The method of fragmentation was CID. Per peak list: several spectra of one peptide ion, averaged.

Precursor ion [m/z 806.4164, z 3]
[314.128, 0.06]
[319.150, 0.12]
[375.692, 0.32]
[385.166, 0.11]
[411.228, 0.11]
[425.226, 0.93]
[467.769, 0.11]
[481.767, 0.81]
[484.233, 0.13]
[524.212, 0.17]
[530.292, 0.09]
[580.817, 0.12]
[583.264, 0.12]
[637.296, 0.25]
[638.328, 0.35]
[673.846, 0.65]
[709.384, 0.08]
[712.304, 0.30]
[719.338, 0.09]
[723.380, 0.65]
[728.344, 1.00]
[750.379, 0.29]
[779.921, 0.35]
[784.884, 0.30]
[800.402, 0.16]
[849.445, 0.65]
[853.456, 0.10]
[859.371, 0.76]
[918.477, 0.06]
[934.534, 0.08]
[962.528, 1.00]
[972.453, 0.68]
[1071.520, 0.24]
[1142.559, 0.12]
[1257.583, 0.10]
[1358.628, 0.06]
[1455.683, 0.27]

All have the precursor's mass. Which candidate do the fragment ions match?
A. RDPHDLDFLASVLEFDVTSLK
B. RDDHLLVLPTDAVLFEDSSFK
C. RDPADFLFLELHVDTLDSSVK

B, which is RDDHLLVLPTDAVLFEDSSFK. Ion types: b and y; matched: 0 for A, 27 for B and 0 for C.

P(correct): 99%
Peak labels:
* 314.128 = int PTD
* 319.150 = b5++
* 375.692 = b6++
* 385.166 = int PTDA
* 425.226 = b7++
* 481.767 = b8++
* 484.233 = int PTDAV
* 524.212 = b4
* 530.292 = b9++
* 580.817 = b10++
* 583.264 = y5
* 637.296 = b5
* 638.328 = b11++
* 673.846 = b12++
* 712.304 = y6
* 719.338 = y13-H2O++
* 723.380 = b13++
* 728.344 = y13++
* 750.379 = b6
* 779.921 = b14++
* 784.884 = y14++
* 800.402 = precursor-H2O+++
* 849.445 = b7
* 853.456 = b15++
* 859.371 = y7
* 934.534 = a8
* 962.528 = b8
* 972.453 = y8
* 1071.520 = y9
* 1142.559 = y10
* 1257.583 = y11
* 1358.628 = y12
* 1455.683 = y13